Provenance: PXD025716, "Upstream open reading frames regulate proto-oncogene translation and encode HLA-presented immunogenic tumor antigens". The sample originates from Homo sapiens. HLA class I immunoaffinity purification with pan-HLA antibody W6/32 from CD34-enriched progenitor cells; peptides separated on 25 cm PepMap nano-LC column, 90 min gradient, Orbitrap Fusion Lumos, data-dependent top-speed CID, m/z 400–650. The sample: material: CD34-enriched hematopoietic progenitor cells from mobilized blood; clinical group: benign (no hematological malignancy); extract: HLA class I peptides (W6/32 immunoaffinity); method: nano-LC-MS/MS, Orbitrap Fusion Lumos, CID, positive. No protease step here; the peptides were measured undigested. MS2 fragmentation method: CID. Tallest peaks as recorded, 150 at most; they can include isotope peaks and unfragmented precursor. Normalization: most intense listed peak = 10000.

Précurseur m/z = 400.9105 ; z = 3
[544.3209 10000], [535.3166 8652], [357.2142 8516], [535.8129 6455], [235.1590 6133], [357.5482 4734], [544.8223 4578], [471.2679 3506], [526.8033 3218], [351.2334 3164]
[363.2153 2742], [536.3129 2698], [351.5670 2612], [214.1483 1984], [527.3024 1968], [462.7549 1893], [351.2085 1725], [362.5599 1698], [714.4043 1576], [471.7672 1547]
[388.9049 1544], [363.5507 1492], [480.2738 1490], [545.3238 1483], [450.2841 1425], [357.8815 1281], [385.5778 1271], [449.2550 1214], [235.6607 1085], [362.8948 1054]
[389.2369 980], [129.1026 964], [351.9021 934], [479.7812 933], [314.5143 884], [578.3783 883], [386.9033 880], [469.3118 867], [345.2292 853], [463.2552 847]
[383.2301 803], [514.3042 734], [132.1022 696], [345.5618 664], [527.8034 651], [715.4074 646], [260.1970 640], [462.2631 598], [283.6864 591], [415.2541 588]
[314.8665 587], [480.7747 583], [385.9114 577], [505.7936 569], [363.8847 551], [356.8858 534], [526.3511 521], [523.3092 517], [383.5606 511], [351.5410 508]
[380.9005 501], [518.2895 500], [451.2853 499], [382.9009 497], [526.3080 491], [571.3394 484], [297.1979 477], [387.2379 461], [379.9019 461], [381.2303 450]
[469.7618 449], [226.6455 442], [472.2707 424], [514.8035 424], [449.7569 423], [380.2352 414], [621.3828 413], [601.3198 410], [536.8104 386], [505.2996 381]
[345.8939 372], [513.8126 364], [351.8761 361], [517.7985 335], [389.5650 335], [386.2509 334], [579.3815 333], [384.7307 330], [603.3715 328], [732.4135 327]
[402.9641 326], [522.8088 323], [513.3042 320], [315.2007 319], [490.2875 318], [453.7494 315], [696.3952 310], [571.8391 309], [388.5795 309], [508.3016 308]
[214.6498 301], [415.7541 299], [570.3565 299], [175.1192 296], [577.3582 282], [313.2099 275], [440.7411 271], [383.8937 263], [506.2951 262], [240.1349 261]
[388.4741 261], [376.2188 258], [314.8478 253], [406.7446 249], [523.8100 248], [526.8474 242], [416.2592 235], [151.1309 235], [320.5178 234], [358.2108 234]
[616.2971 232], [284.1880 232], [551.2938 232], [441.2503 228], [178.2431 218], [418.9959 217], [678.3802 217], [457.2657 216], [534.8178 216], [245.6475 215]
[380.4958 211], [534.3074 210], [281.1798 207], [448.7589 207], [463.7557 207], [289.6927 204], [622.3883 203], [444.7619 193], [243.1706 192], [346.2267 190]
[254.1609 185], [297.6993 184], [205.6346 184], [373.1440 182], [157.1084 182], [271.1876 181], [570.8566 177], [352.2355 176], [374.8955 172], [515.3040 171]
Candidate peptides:
  RRRELTEKL (confident, 99%)
Mods: none; Formula: C50H93N19O15; Precursor error: -0.2 ppm; Matched intensity: 28%; Bonds covered: 8 of 8; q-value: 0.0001; Organism: Homo sapiens; Precursor neutral mass: 1199.710 Da; Order not fixed by the main ion series: none
Peak assignments:
ion	m/z
b8++	535.3166
b3++	235.1590
b7++	471.2679
b8-NH3++	526.8033
b8-NH3++ isotope	527.3024
b7-NH3++	462.7549
y6-H2O	714.4043
b7++ isotope	471.7672
b3++ isotope	235.6607
b3	469.3118
b7-NH3++ isotope	463.2552
y8-NH3++	514.3042
y1	132.1022
b8-NH3++ 2nd isotope	527.8034
y6-H2O isotope	715.4074
y2	260.1970
b7-H2O++	462.2631
b8-H2O++	526.3080
b3-NH3++	226.6455
b7++ 2nd isotope	472.2707
y8-NH3++ isotope	514.8035
y5	603.3715
y6	732.4135
y8++	522.8088
y4	490.2875
b2	313.2099
b6++	406.7446
y4++	245.6475
b7-NH3++ 2nd isotope	463.7557
y7++	444.7619
y2-NH3	243.1706
b2++	157.1084
y8-NH3++ 2nd isotope	515.3040